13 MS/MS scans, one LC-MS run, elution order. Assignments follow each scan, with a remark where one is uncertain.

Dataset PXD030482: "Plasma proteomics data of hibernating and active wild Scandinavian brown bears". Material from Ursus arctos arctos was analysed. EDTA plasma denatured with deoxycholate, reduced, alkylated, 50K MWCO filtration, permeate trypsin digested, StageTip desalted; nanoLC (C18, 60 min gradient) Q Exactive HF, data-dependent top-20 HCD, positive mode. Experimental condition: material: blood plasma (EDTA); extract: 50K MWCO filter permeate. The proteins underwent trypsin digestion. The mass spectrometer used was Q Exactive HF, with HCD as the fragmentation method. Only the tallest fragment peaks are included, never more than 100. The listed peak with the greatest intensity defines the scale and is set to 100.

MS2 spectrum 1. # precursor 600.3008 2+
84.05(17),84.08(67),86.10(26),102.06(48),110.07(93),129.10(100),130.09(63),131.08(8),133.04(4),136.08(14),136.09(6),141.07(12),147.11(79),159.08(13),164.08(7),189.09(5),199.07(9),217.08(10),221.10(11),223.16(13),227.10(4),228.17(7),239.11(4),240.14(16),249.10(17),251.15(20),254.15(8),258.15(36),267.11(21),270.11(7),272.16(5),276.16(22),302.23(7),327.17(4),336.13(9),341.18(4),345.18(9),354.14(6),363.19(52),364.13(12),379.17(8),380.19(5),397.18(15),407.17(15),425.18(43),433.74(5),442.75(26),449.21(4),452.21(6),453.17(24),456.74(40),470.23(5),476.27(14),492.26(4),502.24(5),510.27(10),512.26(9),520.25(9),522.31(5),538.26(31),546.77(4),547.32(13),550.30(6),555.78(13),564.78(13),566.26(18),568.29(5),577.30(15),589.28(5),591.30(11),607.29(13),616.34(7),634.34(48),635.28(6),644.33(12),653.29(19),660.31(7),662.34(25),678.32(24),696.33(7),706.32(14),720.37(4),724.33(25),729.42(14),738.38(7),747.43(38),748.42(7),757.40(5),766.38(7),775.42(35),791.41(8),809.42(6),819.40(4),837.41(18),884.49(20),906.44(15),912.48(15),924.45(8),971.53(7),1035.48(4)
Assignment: ASEHLS[+27.9949]ALSEK
Conf.: probable
Backbone bonds with an ion: 10 of 10
Residues whose order the peaks leave open: none
Labelled peaks: 84.05 [immonium E-H2O], 84.08 [immonium K-NH3], 86.10 [immonium L/I], 102.06 [immonium E], 110.07 [immonium H], 129.10 [y1-H2O], 130.09 [y1-NH3], 131.08 [a2], 141.07 [b2-H2O], 147.11 [y1], 159.08 [b2], 189.09 [internal-SE-CO], 199.07 [internal-SE-H2O], 217.08 [internal-SE], 223.16 [internal-HL-CO], 239.11 [internal-EH-CO], 249.10 [internal-EH-H2O], 251.15 [internal-HL], 254.15 [internal-ALS-H2O], 258.15 [y2-H2O], 267.11 [internal-EH], 270.11 [b3-H2O], 272.16 [internal-ALS], 276.16 [y2], 336.13 [internal-SEH-H2O], 345.18 [y3-H2O], 354.14 [internal-SEH], 363.19 [y3], 380.19 [internal-EHL], 397.18 [a4], 407.17 [b4-H2O], 425.18 [b4], 456.74 [y8++], 476.27 [y4], 510.27 [a5], 512.26 [y9-H2O++], 520.25 [b5-H2O], 538.26 [b5], 547.32 [y5], 555.78 [y10-H2O++], 564.78 [y10++], 591.30 [precursor-H2O++], 635.28 [b6-H2O], 644.33 [y6-H2O], 653.29 [b6], 662.34 [y6], 696.33 [a7], 706.32 [b7-H2O], 724.33 [b7], 757.40 [y7-H2O], 775.42 [y7], 809.42 [a8], 819.40 [b8-H2O], 837.41 [b8], 906.44 [b9-H2O], 912.48 [y8], 924.45 [b9], 1035.48 [b10-H2O]

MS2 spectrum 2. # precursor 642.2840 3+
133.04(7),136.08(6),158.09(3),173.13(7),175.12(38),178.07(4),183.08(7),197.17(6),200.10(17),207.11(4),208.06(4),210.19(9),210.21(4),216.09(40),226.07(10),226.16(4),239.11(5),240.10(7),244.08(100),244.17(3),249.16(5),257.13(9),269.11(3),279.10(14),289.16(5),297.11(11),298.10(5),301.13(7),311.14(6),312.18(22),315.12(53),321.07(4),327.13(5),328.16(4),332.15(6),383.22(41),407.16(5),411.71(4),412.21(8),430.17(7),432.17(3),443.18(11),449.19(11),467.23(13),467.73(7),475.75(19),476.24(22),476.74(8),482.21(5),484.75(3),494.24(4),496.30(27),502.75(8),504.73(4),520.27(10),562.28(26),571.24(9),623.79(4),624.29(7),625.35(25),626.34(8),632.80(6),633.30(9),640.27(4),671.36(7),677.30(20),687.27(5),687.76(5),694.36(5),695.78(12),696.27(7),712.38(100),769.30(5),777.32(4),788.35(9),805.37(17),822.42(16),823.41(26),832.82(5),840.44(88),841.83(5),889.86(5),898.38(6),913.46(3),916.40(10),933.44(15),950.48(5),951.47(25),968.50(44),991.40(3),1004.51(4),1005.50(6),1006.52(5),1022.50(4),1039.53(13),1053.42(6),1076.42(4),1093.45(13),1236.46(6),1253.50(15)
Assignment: KLEYHC[+57.0215]C[+57.0215]QQDLC[+57.0215]NR at M+1
Conf.: secure
Backbone bonds with an ion: 13 of 13
Residues whose order the peaks leave open: none
Labelled peaks: 133.04 [immonium C(cam)], 136.08 [immonium Y], 158.09 [y1-NH3], 175.12 [y1], 289.16 [y2], 432.17 [y3-NH3], 449.19 [y3], 562.28 [y4], 671.36 [b5], 677.30 [y5], 687.27 [y10-NH3++], 687.76 [y10-NH3++ 13C], 695.78 [y10++], 777.32 [y11++], 788.35 [y6-NH3], 805.37 [y6], 832.82 [y12-H2O++], 841.83 [y12++], 889.86 [y13-NH3++], 898.38 [y13++], 916.40 [y7-NH3], 933.44 [y7], 991.40 [b7], 1076.42 [y8-NH3], 1093.45 [y8], 1236.46 [y9-NH3], 1253.50 [y9]

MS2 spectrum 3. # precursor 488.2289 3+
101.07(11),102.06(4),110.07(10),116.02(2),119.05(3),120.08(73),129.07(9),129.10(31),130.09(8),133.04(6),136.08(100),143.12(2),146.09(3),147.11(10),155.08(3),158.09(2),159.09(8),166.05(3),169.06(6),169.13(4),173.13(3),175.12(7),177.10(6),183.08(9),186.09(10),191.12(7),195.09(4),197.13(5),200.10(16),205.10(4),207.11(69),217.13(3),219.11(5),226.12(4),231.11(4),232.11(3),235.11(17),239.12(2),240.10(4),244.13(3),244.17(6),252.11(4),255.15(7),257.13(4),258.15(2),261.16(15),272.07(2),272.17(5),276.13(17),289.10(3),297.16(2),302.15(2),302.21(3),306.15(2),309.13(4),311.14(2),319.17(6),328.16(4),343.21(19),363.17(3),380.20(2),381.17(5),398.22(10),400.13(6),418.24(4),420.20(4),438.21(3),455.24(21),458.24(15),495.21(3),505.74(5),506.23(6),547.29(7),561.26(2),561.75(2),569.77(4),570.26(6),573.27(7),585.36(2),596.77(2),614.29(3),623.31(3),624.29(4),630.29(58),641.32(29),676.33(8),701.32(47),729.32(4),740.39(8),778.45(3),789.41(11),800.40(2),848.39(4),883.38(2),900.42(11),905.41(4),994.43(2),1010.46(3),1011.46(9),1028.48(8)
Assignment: AYAQQC[+57.0215]VWGHNK at M+1
Conf.: secure
Backbone bonds with an ion: 10 of 11
Residues whose order the peaks leave open: A1-Y2
Labelled peaks: 101.07 [immonium Q], 110.07 [immonium H], 129.10 [y1-H2O], 130.09 [y1-NH3], 133.04 [immonium C(cam)], 136.08 [immonium Y], 147.11 [y1], 159.09 [immonium W], 207.11 [a2], 235.11 [b2], 244.13 [y2-NH3], 261.16 [y2], 306.15 [b3], 328.16 [internal-AQQ], 363.17 [internal-YAQ], 398.22 [y3], 438.21 [y4-NH3], 455.24 [y4], 495.21 [internal-WGHN], 506.23 [y8-NH3++], 570.26 [y9-NH3++], 614.29 [y10++], 624.29 [y5-NH3], 641.32 [y5], 740.39 [y6], 900.42 [y7], 1011.46 [y8-NH3], 1028.48 [y8]

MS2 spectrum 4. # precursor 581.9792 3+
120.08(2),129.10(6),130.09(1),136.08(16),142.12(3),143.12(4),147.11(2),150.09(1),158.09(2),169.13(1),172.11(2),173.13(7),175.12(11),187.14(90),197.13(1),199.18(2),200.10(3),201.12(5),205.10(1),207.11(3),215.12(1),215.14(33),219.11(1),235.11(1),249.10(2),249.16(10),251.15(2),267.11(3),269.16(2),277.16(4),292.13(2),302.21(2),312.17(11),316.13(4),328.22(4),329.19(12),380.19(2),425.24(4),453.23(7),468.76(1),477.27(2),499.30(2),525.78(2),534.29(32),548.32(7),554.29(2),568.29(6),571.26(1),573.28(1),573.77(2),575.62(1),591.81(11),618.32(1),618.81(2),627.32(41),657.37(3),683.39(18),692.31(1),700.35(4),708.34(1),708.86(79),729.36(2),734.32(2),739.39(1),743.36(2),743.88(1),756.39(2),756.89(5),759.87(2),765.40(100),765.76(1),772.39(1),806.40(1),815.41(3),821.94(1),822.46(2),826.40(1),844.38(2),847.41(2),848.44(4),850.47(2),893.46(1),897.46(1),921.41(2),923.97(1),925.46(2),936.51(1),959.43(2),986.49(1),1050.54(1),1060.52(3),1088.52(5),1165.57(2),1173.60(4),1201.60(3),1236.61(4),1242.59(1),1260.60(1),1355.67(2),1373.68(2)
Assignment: none found

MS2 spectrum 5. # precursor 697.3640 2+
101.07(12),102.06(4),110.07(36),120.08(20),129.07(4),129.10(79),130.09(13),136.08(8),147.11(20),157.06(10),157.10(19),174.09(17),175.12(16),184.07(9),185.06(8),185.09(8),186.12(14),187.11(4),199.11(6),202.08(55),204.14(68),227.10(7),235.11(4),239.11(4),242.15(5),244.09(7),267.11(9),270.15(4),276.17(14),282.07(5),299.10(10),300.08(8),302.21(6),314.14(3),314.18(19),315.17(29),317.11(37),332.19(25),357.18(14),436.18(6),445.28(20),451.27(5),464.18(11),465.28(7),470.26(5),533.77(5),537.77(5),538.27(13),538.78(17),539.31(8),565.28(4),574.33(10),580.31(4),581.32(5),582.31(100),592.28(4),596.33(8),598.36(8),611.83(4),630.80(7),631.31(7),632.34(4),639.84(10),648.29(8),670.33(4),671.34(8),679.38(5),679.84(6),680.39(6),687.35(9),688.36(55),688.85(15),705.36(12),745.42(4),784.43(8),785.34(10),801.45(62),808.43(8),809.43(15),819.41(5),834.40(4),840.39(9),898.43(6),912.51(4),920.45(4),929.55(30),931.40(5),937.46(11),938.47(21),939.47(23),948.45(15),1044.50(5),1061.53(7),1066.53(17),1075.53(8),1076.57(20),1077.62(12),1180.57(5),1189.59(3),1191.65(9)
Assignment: NSDFKLNELQGK at M+1
Conf.: secure
Backbone bonds with an ion: 11 of 11
Residues whose order the peaks leave open: none
Labelled peaks: 101.07 [immonium Q], 102.06 [immonium E], 120.08 [immonium F], 129.10 [y1-H2O], 130.09 [y1-NH3], 147.11 [y1], 174.09 [a2], 184.07 [b2-H2O], 185.06 [b2-NH3], 186.12 [y2-H2O], 187.11 [y2-NH3], 202.08 [b2], 204.14 [y2], 242.15 [internal-LQ], 244.09 [internal-NE], 276.17 [internal-FK], 299.10 [b3-H2O], 300.08 [b3-NH3], 314.18 [y3-H2O], 315.17 [y3-NH3], 317.11 [b3], 332.19 [y3], 357.18 [internal-LNE], 436.18 [a4], 445.28 [y4], 464.18 [b4], 465.28 [y8++], 470.26 [internal-LNEL], 574.33 [y5], 592.28 [b5], 596.33 [y10++], 639.84 [y11++], 671.34 [y6-NH3], 687.35 [b6-H2O], 688.36 [y6], 705.36 [b6], 784.43 [y7-NH3], 801.45 [y7], 819.41 [b7], 912.51 [y8-NH3], 920.45 [a8], 929.55 [y8], 948.45 [b8], 1044.50 [b9-NH3], 1061.53 [b9], 1189.59 [b10], 1191.65 [y10]

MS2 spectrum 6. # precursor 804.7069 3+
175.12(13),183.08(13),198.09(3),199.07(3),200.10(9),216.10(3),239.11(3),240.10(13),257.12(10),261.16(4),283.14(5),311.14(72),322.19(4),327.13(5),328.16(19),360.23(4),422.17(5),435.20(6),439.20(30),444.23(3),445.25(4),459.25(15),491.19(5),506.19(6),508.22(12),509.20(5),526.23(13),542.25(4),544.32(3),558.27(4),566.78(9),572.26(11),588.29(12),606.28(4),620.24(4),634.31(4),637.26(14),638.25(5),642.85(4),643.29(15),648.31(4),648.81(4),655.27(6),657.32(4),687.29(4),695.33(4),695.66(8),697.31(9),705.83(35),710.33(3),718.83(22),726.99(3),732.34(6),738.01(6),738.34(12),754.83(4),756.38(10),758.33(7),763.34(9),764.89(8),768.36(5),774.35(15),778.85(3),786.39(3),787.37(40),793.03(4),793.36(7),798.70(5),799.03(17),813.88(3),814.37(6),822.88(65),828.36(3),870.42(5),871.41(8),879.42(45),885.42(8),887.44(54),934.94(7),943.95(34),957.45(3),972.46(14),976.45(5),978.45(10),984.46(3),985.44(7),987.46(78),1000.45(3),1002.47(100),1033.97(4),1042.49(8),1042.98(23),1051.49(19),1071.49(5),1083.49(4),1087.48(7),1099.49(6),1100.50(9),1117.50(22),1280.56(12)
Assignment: EAQQSEIAHRYN[-17.0265]DLGEEHFR
Conf.: favoured
Labelled peaks: 175.12 [y1], 183.08 [b2-H2O], 198.09 [internal-QS-H2O], 200.10 [internal-AQ], 216.10 [internal-QS], 257.12 [internal-QQ], 311.14 [b3-H2O], 322.19 [y2], 328.16 [internal-AQQ], 439.20 [b4-H2O], 444.23 [y7++], 459.25 [y3], 526.23 [b5-H2O], 566.78 [b10-H2O++], 588.29 [y4], 648.31 [b11-H2O++], 648.81 [b11-H2O++ 13C], 655.27 [b6-H2O], 657.32 [b11++], 695.33 [y17+++], 695.66 [y17+++ 13C], 697.31 [b12-NH3++], 705.83 [b12++], 738.01 [y18+++], 738.34 [y18+++ 13C], 754.83 [b13-NH3++], 763.34 [b13++], 768.36 [b7-H2O], 774.35 [y6], 798.70 [precursor-H2O+++], 799.03 [precursor-NH3+++], 813.88 [y13++], 814.37 [y13++ 13C], 870.42 [y14++], 887.44 [y7], 934.94 [y15++], 976.45 [b9-H2O], 978.45 [y16++], 984.46 [y8-H2O], 985.44 [y8-NH3], 1002.47 [y8], 1033.97 [y17-NH3++], 1042.49 [y17++], 1099.49 [y9]

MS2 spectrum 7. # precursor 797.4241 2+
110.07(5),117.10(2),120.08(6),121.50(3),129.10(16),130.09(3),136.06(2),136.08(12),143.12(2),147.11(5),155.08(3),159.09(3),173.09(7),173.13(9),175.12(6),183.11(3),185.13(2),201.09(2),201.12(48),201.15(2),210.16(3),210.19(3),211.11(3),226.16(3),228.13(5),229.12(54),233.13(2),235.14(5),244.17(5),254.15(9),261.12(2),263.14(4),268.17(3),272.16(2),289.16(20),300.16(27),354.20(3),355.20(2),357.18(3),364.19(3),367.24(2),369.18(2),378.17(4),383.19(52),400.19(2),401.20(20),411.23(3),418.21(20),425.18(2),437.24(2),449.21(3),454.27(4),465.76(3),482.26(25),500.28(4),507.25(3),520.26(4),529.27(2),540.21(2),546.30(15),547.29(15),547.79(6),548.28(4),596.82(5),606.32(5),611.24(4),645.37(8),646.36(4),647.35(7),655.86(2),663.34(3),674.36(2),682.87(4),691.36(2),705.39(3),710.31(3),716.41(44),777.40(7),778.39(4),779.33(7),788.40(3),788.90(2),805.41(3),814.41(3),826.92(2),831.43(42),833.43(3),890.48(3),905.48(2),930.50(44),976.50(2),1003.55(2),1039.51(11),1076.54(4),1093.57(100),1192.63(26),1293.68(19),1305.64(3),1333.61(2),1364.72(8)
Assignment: DLATVYVDAVKEGGR at M+1
Conf.: secure
Backbone bonds with an ion: 12 of 14
Residues whose order the peaks leave open: D1-L2
Labelled peaks: 136.08 [immonium Y], 155.08 [internal-AT-H2O], 173.09 [internal-AT], 175.12 [y1], 185.13 [internal-LA], 201.12 [a2], 211.11 [b2-H2O], 229.12 [b2], 235.14 [internal-VY-CO], 263.14 [internal-VY], 272.16 [a3], 289.16 [y3], 300.16 [b3], 364.19 [internal-TVY], 378.17 [internal-YVD], 383.19 [b4-H2O], 400.19 [y4-H2O], 401.20 [b4], 418.21 [y4], 449.21 [internal-YVDA], 465.76 [y9++], 482.26 [b5-H2O], 500.28 [b5], 529.27 [y5-NH3], 546.30 [y5], 547.29 [y10++], 596.82 [y11++], 645.37 [y6], 647.35 [y12++], 663.34 [b6], 682.87 [y13++], 716.41 [y7], 788.40 [precursor-NH3++], 814.41 [y8-NH3], 831.43 [y8], 930.50 [y9], 1076.54 [y10-NH3], 1093.57 [y10], 1192.63 [y11], 1293.68 [y12], 1364.72 [y13]

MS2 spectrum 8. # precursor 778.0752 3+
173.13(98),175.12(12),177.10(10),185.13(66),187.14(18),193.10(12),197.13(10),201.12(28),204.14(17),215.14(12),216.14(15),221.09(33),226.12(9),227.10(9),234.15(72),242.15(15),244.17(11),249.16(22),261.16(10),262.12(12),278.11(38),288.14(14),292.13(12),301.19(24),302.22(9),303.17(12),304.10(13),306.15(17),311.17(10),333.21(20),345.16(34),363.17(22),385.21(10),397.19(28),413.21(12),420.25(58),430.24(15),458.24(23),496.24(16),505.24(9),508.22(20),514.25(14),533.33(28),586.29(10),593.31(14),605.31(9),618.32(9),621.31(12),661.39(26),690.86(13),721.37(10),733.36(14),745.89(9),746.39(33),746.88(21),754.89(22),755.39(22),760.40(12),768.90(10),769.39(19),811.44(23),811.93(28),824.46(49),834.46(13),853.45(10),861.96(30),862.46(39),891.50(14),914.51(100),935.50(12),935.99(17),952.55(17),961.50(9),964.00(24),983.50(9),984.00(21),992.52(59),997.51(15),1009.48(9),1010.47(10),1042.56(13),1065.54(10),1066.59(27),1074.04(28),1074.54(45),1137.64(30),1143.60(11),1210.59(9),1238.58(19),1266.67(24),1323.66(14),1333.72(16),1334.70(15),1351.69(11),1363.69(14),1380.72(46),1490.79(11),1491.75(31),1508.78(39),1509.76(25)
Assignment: ALYGGFTIQNEANKYQLSVSK at M+1
Conf.: secure
Backbone bonds with an ion: 18 of 20
Residues whose order the peaks leave open: A1-L2, S20-K21
Labelled peaks: 173.13 [internal-LS-CO], 185.13 [b2], 187.14 [internal-TI-CO], 193.10 [internal-YG-CO], 197.13 [internal-TI-H2O], 201.12 [internal-LS], 215.14 [internal-TI], 216.14 [y2-H2O], 221.09 [internal-YG], 234.15 [y2], 242.15 [internal-IQ], 262.12 [internal-GGF], 278.11 [internal-YGG], 288.14 [internal-GFT-H2O], 292.13 [internal-YQ], 306.15 [internal-GFT], 333.21 [y3], 363.17 [internal-GGFT], 420.25 [y4], 533.33 [y5], 661.39 [y6], 690.86 [y12++], 745.89 [y13-H2O++], 746.39 [y13-H2O++ 13C], 754.89 [y13++], 755.39 [y13++ 13C], 811.44 [y14++], 811.93 [y14++ 13C], 824.46 [y7], 853.45 [y15-NH3++], 861.96 [y15++], 862.46 [y15++ 13C], 935.50 [y16++], 952.55 [y8], 964.00 [y17++], 983.50 [y18-H2O++], 984.00 [y18-NH3++], 992.52 [y18++], 1065.54 [b10], 1066.59 [y9], 1074.04 [y19++], 1074.54 [y19++ 13C], 1137.64 [y10], 1266.67 [y11], 1363.69 [y12-NH3], 1380.72 [y12], 1491.75 [y13-NH3], 1508.78 [y13]

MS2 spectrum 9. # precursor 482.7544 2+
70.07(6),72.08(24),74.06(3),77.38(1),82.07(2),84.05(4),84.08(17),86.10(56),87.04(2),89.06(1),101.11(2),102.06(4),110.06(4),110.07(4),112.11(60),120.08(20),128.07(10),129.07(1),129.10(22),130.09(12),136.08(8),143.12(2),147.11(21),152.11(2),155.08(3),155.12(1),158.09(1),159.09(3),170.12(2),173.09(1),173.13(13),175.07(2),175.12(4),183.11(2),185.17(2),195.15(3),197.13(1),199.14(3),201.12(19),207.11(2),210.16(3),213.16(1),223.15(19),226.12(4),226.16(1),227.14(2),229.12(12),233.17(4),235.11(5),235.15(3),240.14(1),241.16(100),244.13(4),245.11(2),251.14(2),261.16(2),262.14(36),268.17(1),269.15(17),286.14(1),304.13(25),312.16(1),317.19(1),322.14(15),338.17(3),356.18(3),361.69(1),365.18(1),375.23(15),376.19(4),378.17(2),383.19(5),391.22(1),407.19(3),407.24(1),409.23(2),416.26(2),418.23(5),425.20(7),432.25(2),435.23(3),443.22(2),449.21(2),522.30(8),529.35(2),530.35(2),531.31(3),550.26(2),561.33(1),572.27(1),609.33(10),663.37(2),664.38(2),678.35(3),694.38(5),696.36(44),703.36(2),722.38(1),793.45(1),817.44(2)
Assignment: [+26.0157]-ELSSFIDK
Conf.: favoured
Labelled peaks: 84.05 [immonium E-H2O], 84.08 [immonium K-NH3], 86.10 [immonium L/I], 101.11 [immonium K], 102.06 [immonium E], 120.08 [immonium F], 128.07 [a1], 129.10 [y1-H2O], 130.09 [y1-NH3], 147.11 [y1], 173.13 [internal-LS-CO], 175.07 [internal-SS], 183.11 [internal-LS-H2O], 201.12 [internal-LS], 207.11 [internal-SF-CO], 229.12 [internal-ID], 233.17 [internal-FI-CO], 235.11 [internal-SF], 241.16 [a2], 244.13 [y2-H2O], 245.11 [y2-NH3], 251.14 [b2-H2O], 261.16 [internal-FI], 262.14 [y2], 269.15 [b2], 304.13 [internal-SSF-H2O], 322.14 [internal-SSF], 338.17 [b3-H2O], 356.18 [b3], 375.23 [y3], 376.19 [internal-FID], 425.20 [b4-H2O], 435.23 [internal-LSSF], 522.30 [y4], 572.27 [b5-H2O], 609.33 [y5], 678.35 [y6-H2O], 696.36 [y6]

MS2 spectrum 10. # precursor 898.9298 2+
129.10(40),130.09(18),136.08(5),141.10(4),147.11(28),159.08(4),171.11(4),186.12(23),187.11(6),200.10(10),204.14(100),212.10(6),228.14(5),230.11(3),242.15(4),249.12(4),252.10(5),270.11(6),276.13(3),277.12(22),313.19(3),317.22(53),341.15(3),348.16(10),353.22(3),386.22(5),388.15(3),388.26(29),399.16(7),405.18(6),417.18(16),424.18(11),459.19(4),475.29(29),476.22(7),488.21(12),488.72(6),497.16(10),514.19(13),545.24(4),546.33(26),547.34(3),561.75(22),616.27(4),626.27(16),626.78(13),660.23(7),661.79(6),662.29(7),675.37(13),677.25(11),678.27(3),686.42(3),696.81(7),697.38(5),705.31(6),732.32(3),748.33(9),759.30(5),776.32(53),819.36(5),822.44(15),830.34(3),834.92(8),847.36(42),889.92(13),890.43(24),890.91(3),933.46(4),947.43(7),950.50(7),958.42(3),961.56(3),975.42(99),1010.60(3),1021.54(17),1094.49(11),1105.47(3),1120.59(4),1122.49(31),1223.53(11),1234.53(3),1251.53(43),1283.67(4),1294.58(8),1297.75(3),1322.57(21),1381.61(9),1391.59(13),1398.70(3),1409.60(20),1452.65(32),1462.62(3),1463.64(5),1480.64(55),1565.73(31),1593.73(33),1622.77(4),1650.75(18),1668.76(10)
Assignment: no peptide assigned

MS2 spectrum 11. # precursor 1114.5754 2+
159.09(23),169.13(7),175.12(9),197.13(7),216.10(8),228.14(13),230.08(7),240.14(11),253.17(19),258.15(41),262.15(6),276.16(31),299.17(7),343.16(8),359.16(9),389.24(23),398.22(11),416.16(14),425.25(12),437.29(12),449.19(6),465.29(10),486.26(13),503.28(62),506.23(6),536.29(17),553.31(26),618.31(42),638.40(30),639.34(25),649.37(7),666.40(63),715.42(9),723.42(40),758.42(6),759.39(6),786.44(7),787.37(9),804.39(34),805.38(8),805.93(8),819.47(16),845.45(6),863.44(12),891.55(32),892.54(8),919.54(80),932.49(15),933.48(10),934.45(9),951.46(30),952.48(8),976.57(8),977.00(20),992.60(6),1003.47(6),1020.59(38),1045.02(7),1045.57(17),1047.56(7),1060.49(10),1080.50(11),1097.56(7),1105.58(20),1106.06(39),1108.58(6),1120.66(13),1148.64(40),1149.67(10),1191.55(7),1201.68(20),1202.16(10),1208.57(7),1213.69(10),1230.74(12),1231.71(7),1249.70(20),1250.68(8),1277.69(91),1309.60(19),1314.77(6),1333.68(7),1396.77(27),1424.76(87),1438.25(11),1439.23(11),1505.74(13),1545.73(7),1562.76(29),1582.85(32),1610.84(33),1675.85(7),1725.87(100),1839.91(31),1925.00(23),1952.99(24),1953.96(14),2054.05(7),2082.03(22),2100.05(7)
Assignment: [+26.0157]-LREQIGPVTQEFWDNLEK
Conf.: favoured
Labelled peaks: 159.09 [immonium W], 169.13 [internal-PV-CO], 197.13 [internal-PV], 228.14 [internal-NL], 230.08 [internal-DN], 258.15 [y2-H2O], 276.16 [y2], 299.17 [internal-QIG], 343.16 [internal-DNL], 389.24 [y3], 416.16 [internal-WDN], 425.25 [b3], 449.19 [internal-FWD], 486.26 [y4-NH3], 503.28 [y4], 506.23 [internal-TQEF], 536.29 [b4-NH3], 553.31 [b4], 618.31 [y5], 638.40 [a5], 639.34 [b11++], 649.37 [b5-NH3], 666.40 [b5], 723.42 [b6], 787.37 [y6-NH3], 804.39 [y6], 805.93 [b13++], 863.44 [b14++], 891.55 [a8], 919.54 [b8], 951.46 [y7], 977.00 [b16++], 992.60 [a9], 1020.59 [b9], 1045.02 [y17++], 1080.50 [y8], 1105.58 [precursor-H2O++], 1106.06 [precursor-NH3++], 1148.64 [b10], 1208.57 [y9], 1249.70 [a11], 1277.69 [b11], 1309.60 [y10], 1396.77 [a12], 1424.76 [b12], 1505.74 [y12], 1545.73 [y13-NH3], 1562.76 [y13], 1582.85 [a13], 1610.84 [b13], 1675.85 [y14], 1725.87 [b14], 1839.91 [b15], 1925.00 [a16], 1952.99 [b16], 2054.05 [a17], 2082.03 [b17]

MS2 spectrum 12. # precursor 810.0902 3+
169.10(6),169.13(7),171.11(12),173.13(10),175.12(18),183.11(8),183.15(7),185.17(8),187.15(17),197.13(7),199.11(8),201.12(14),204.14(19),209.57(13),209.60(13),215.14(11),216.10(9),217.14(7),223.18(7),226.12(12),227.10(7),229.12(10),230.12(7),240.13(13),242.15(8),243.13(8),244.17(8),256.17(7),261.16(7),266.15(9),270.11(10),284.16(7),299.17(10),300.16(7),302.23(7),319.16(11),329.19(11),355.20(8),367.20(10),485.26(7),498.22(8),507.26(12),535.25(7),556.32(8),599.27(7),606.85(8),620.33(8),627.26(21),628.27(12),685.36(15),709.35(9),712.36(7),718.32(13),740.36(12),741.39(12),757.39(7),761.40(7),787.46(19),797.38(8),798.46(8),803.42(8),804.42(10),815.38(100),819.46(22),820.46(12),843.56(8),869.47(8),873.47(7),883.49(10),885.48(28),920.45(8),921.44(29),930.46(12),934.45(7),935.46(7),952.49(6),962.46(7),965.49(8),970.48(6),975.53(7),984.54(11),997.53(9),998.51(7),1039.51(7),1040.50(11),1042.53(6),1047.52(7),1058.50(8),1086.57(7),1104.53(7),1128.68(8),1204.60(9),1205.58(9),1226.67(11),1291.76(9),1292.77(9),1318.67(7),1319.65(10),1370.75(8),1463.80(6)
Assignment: KQELEIQQILFHPDYNIN[+0.9840]GK
Conf.: probable
Backbone bonds with an ion: 10 of 19
Residues whose order the peaks leave open: K1-Q2, E3-L4, E5-Q7, P13-D14, Y15-I17, G19-K20
Labelled peaks: 204.14 [y2], 240.13 [b2-NH3], 319.16 [y3], 709.35 [y6], 804.42 [precursor-NH3+++], 869.47 [b7], 921.44 [y8], 965.49 [y16++], 997.53 [b8], 1058.50 [y9], 1086.57 [y18++], 1104.53 [b18-NH3++], 1205.58 [y10], 1370.75 [b11]

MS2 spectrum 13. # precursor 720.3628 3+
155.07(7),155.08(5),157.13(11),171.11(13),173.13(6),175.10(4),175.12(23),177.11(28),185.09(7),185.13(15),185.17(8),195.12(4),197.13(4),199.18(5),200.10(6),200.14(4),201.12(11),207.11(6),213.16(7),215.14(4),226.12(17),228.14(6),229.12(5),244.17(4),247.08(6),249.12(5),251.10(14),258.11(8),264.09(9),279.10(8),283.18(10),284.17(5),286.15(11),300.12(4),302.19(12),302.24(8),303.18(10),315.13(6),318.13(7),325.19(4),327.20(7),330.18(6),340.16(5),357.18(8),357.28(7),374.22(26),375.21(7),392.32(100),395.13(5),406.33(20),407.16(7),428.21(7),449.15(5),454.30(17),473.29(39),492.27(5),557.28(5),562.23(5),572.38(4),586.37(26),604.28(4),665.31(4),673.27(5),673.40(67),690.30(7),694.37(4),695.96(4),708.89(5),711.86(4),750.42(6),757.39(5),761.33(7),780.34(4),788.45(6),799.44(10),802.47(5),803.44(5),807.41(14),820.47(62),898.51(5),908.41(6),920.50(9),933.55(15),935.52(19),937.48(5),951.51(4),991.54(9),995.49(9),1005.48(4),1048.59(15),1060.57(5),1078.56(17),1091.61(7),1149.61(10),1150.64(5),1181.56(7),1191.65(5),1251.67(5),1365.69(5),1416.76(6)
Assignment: LAQDMMAFTTDLFSLVAQR at M+1
Conf.: secure
Backbone bonds with an ion: 15 of 18
Residues whose order the peaks leave open: L1-A2, Q3-D4
Labelled peaks: 157.13 [a2], 175.12 [y1], 185.13 [b2], 300.12 [internal-TTD-H2O], 303.18 [y2], 315.13 [internal-AQD], 318.13 [internal-TTD], 357.18 [y3-NH3], 374.22 [y3], 428.21 [b4], 449.15 [internal-DMMA], 473.29 [y4], 586.37 [y5], 673.27 [b6-NH3], 673.40 [y6], 690.30 [b6], 761.33 [b7], 802.47 [y7-H2O], 803.44 [y7-NH3], 820.47 [y7], 908.41 [b8], 933.55 [y8], 1048.59 [y9], 1149.61 [y10]